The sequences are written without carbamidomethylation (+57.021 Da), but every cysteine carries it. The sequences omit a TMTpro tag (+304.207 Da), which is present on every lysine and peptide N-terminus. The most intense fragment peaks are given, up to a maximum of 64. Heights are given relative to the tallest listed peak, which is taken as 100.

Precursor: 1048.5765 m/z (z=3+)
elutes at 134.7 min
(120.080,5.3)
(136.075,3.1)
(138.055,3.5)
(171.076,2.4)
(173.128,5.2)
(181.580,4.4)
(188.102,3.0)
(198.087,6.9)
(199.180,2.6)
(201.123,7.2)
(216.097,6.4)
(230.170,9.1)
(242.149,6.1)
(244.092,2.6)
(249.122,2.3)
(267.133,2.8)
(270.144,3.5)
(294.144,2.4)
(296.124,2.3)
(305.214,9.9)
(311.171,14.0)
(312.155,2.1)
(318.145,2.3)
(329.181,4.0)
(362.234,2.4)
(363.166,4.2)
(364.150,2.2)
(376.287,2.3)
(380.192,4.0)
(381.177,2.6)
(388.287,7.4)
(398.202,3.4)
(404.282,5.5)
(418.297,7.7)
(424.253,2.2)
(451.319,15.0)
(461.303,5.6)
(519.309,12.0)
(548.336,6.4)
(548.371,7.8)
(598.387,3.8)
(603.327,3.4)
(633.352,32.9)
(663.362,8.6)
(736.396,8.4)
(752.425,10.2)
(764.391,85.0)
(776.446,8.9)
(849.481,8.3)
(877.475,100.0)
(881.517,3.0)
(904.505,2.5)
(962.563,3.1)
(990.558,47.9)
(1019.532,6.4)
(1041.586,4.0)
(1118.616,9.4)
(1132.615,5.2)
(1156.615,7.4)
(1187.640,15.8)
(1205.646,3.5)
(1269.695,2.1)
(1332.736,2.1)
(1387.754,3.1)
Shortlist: {"VDNMIIQSISLLDQLDKDINTF": 0.99}
PTMs: only the fixed ones
Elemental formula: C127[13C]14H233N29[15N]4O44S
Calculated mass: 3142.7081 Da
Bonds covered: 13 of 21
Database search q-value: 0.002
Taxon: Mus musculus
Residues whose order the peaks leave open: I9-Q14, K17-I19, T21-F22
Peak assignments:
(120.080,5.3) [immonium F]
(136.075,3.1) [none]
(138.055,3.5) [none]
(171.076,2.4) [none]
(173.128,5.2) [int(SI-CO)]
(181.580,4.4) [none]
(188.102,3.0) [int(QS-CO)]
(198.087,6.9) [int(QS-H2O)]
(199.180,2.6) [none]
(201.123,7.2) [int(SI)]
(216.097,6.4) [int(QS)]
(230.170,9.1) [none]
(242.149,6.1) [int(IQ)]
(244.092,2.6) [int(DQ)]
(249.122,2.3) [y2-H2O]
(267.133,2.8) [y2]
(270.144,3.5) [none]
(294.144,2.4) [none]
(296.124,2.3) [none]
(305.214,9.9) [cleaved tag]
(311.171,14.0) [int(IQS-H2O)]
(312.155,2.1) [none]
(318.145,2.3) [none]
(329.181,4.0) [int(IQS)]
(362.234,2.4) [none]
(363.166,4.2) [y3-H2O]
(364.150,2.2) [y3-NH3]
(376.287,2.3) [a1]
(380.192,4.0) [none]
(381.177,2.6) [y3]
(388.287,7.4) [none]
(398.202,3.4) [none]
(404.282,5.5) [b1]
(418.297,7.7) [none]
(424.253,2.2) [none]
(451.319,15.0) [none]
(461.303,5.6) [none]
(519.309,12.0) [b2]
(548.336,6.4) [int(DK)]
(548.371,7.8) [none]
(598.387,3.8) [none]
(603.327,3.4) [none]
(633.352,32.9) [b3]
(663.362,8.6) [int(DKD)]
(736.396,8.4) [a4]
(752.425,10.2) [none]
(764.391,85.0) [b4]
(776.446,8.9) [int(LDKD)]
(849.481,8.3) [a5]
(877.475,100.0) [b5]
(881.517,3.0) [none]
(904.505,2.5) [none]
(962.563,3.1) [a6]
(990.558,47.9) [b6]
(1019.532,6.4) [none]
(1041.586,4.0) [y6]
(1118.616,9.4) [b7]
(1132.615,5.2) [none]
(1156.615,7.4) [y7]
(1187.640,15.8) [b8-H2O]
(1205.646,3.5) [b8]
(1269.695,2.1) [y8]
(1332.736,2.1) [none]
(1387.754,3.1) [b10-H2O]

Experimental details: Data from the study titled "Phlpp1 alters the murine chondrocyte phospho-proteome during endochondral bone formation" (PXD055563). Material from Mus musculus was analysed. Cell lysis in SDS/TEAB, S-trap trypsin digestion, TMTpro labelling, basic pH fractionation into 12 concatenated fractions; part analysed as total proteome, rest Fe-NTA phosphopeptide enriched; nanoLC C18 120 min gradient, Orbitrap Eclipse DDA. Sample conditions: material: chondrocytes; extract: total protein (unenriched); fraction: 02. The digest was prepared with trypsin.